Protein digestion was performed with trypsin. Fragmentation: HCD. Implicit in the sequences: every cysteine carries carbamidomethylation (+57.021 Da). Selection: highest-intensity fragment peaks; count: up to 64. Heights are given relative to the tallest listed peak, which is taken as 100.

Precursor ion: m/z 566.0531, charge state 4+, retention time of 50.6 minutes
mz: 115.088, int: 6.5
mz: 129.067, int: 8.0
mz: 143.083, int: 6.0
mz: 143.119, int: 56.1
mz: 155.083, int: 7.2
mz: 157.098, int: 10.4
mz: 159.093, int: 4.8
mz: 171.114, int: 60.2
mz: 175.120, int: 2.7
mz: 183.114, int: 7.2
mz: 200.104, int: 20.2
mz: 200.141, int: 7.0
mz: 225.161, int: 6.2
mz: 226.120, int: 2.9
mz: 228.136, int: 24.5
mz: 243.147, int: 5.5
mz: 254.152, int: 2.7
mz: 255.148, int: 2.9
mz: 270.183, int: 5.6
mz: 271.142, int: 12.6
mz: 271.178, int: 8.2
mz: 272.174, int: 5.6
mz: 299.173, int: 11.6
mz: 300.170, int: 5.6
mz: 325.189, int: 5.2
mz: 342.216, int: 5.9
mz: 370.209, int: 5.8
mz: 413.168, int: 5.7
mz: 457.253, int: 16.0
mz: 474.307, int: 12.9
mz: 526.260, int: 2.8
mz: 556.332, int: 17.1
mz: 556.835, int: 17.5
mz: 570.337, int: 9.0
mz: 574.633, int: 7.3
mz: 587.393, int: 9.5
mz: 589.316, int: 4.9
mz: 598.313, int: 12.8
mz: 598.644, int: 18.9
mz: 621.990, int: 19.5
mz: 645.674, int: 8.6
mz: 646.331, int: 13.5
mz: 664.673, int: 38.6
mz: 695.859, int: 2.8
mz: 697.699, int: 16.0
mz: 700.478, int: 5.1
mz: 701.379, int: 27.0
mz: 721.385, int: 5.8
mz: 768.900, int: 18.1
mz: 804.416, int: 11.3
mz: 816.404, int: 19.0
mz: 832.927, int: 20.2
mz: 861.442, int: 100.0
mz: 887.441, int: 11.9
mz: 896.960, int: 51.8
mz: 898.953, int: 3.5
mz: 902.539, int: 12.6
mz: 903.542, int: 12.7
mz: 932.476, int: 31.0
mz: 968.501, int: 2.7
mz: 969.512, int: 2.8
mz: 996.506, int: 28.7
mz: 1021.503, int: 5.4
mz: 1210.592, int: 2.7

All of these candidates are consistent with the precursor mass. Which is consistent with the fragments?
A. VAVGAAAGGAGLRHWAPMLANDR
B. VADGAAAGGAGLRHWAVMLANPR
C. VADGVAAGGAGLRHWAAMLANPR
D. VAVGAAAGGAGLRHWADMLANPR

Answer D: VAVGAAAGGAGLRHWADMLANPR.

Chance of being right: 0.99
Annotated peaks: 175.120 -> y1 | 272.174 -> y2 | 457.253 -> y4 | 570.337 -> y5 | 701.379 -> y6 | 816.404 -> y7 | 887.441 -> y8 | 1210.592 -> y10 | 768.900 -> y13(2+) | 804.416 -> y14(2+) | 832.927 -> y15(2+) | 861.442 -> y16(2+) | 574.633 -> y16(3+) | 896.960 -> y17(2+) | 598.313 -> y17(3+) | 932.476 -> y18(2+) | 621.990 -> y18(3+) | 645.674 -> y19(3+) | 996.506 -> y20(2+) | 664.673 -> y20(3+) | 697.699 -> y21(3+) | 721.385 -> y22(3+) | 171.114 -> b2 | 270.183 -> b3 | 255.148 -> y2-NH3 | 143.119 -> a2 | 115.088 -> int(AA-CO) | 129.067 -> int(GA) | 143.083 -> int(AA) | 157.098 -> int(VG) | 200.104 -> int(GAA) | 271.142 -> int(GAAA) | 299.173 -> int(LAN) | 159.093 -> imm(W) | 598.644 -> y17(3+) 13C
Likely also present: QVSDLISVLR (2+, m/z 565.34): 228.136 -> b2 | 474.307 -> y4 | 587.393 -> y5 | 700.478 -> y6 | 902.539 -> y8